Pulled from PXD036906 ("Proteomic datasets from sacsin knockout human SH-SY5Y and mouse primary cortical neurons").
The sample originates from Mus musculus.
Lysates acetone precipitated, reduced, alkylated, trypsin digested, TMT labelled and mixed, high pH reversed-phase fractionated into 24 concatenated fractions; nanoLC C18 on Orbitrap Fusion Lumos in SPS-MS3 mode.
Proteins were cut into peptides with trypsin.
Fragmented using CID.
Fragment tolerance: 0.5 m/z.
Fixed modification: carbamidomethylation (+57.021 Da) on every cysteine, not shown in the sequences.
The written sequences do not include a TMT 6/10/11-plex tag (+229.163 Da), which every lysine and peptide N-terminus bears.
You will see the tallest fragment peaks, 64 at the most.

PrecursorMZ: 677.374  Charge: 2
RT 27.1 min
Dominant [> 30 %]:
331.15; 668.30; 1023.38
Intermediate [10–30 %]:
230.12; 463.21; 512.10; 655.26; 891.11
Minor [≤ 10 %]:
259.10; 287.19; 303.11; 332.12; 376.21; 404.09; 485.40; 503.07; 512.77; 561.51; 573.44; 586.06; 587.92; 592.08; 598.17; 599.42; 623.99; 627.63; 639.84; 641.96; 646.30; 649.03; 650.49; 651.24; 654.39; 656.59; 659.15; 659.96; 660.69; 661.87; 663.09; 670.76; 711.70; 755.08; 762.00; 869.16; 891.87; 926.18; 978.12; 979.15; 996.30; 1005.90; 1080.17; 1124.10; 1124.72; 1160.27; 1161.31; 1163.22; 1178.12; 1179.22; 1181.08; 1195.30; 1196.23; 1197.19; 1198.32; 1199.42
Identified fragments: y(1) +K 376.21, y(2) +S 463.21, y(3) +E 592.08, y(5) +NY 869.16, y(6) +G 926.18, y(7) +P 1023.38, y(7)(2+) 512.10, b(1) +T 331.15, b(4) +PGN 599.42, b(6) +YE 891.11, a(1) 303.11, parent-H2O(2+) 668.30
Putative IDs:
- TPGNYESK | 99%
Explained intensity: 63%
Backbone bonds with an ion: 7 of 7
Source protein: Histone-lysine N-methyltransferase, H3 lysine-36 specific (Nsd1, O88491)
Species: Mus musculus
Measured neutral mass: 1352.733 Da
Order taken from the database: none